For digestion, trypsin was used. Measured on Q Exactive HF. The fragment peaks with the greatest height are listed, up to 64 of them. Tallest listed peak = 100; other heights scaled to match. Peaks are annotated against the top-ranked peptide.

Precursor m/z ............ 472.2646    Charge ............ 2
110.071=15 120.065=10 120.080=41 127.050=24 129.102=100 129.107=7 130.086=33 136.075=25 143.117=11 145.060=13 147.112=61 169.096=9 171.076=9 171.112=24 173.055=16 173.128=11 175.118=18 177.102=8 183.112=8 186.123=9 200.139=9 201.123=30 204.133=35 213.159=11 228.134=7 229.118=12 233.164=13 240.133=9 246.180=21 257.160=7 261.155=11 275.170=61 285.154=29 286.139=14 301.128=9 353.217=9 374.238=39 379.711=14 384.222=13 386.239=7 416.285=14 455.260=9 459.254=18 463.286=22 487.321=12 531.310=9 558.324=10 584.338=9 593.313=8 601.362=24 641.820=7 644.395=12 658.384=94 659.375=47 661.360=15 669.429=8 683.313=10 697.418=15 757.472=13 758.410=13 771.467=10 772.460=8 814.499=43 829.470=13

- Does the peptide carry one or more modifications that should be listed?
  Modifications to report: none.

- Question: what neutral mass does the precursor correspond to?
  Applying (m/z − 1.00728) × 2 yields 942.515 Da.

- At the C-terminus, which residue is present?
  Lysine [K].

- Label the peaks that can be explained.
  129.10 y(1)-H2O; 130.09 y(1)-NH3; 145.06 a(2); 147.11 y(1); 173.06 b(2); 186.12 y(2)-H2O; 204.13 y(2); 228.13 int. VAG; 257.16 y(3)-H2O; 275.17 y(3); 285.15 int. LGN; 286.14 b(3); 374.24 y(4); 384.22 int. GNIV; 386.24 y(8)²⁺; 487.32 y(5); 584.34 y(6)-NH3; 601.36 y(6); 658.38 y(7); 771.47 y(8)

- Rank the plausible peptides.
  GDLGNIVAGK - very high

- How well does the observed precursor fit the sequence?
  Theoretical m/z 472.2640; mass error +1.3 ppm.

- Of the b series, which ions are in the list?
  b2 and b3.

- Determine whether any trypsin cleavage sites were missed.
  Count: 0.

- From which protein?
  Superoxide dismutase [Cu-Zn] (LOC116305326, A0A6P8IYQ1, Actinia tenebrosa), residues 81 to 90.